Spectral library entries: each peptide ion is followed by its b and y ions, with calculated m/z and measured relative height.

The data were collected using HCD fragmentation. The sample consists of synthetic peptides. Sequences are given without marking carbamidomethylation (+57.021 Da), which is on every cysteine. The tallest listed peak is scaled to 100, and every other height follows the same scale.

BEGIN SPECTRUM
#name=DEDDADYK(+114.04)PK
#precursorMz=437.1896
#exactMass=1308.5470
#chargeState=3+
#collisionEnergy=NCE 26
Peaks
835.431:11% <y6>
824.258:5% <b7>
764.394:25% <y5>
661.195:13% <b6>
649.367:28% <y4>
546.168:15% <b5>
533.246:4% <y8 2+>
486.303:29% <y3>
475.733:4% <y7 2+>
475.131:11% <b4>
418.219:7% <y6 2+>
360.104:9% <b3>
325.187:6% <y4 2+>
245.077:34% <b2>
244.166:100% <y2>
243.655:4% <y3 2+>
147.113:12% <y1>
END SPECTRUM

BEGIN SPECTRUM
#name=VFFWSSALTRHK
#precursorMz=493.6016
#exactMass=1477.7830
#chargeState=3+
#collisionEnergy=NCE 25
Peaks
899.506:7% <y8>
812.474:2% <y7>
725.442:1% <y6>
690.365:30% <y11 2+>
654.405:2% <y5>
616.830:100% <y10 2+>
543.296:24% <y9 2+>
541.320:2% <y4>
450.257:9% <y8 2+>
394.213:2% <b3>
284.172:1% <y2>
247.144:19% <b2>
147.113:2% <y1>
END SPECTRUM

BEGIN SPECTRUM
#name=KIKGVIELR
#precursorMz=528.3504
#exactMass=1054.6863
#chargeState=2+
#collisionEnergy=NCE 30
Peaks
927.599:33% <y8>
814.515:100% <y7>
768.498:13% <b7>
686.420:78% <y6>
629.398:9% <y5>
530.330:19% <y4>
526.371:4% <b5>
464.303:15% <y8 2+>
417.246:6% <y3>
407.761:70% <y7 2+>
370.281:9% <b3>
288.203:48% <y2>
242.186:22% <b2>
175.119:35% <y1>
END SPECTRUM

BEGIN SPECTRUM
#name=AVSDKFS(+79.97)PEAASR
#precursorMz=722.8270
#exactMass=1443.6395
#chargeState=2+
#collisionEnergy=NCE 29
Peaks
1274.541:10% <y11>
1187.509:6% <y10>
1072.482:7% <y9>
944.387:34% <y8>
797.319:23% <y7>
687.308:14% <y12 2+>
648.335:27% <b6>
637.774:64% <y11 2+>
630.321:100% <y6>
594.258:14% <y10 2+>
536.745:27% <y9 2+>
533.268:7% <y5>
501.267:11% <b5>
404.225:26% <y4>
373.172:14% <b4>
333.188:15% <y3>
262.151:12% <y2>
258.145:6% <b3>
175.119:20% <y1>
171.113:23% <b2>
END SPECTRUM

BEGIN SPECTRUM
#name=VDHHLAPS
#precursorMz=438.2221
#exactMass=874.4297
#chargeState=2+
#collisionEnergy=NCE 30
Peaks
776.369:1% <y7>
673.342:36% <b6>
661.342:2% <y6>
602.305:17% <b5>
489.220:12% <b4>
385.701:2% <b7 2+>
352.162:5% <b3>
337.174:7% <b6 2+>
301.656:4% <b5 2+>
274.140:4% <y3>
215.103:1% <b2>
203.103:100% <y2>
106.050:3% <y1>
END SPECTRUM

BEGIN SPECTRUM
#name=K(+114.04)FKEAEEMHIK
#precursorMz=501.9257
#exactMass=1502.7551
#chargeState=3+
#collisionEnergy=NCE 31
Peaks
1261.625:7% <y10>
1114.556:9% <y9>
1107.514:17% <b8>
986.461:28% <y8>
976.473:11% <b7>
857.419:42% <y7>
847.431:11% <b6>
786.381:59% <y6>
718.388:14% <b5>
657.339:100% <y5>
647.351:17% <b4>
631.316:54% <y10 2+>
557.782:57% <y9 2+>
528.296:65% <y4>
493.734:6% <y8 2+>
488.740:11% <b7 2+>
429.213:23% <y7 2+>
397.256:34% <y3>
393.694:8% <y6 2+>
390.214:16% <b2>
359.698:14% <b5 2+>
329.173:12% <y5 2+>
264.652:15% <y4 2+>
260.197:52% <y2>
199.132:9% <y3 2+>
147.113:66% <y1>
END SPECTRUM

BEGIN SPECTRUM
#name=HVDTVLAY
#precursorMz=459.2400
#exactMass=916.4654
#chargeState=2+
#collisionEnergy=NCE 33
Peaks
736.399:10% <b7>
665.362:34% <b6>
552.278:59% <b5>
453.209:28% <b4>
352.162:11% <b3>
253.118:33% <y2>
237.135:27% <b2>
182.081:100% <y1>
END SPECTRUM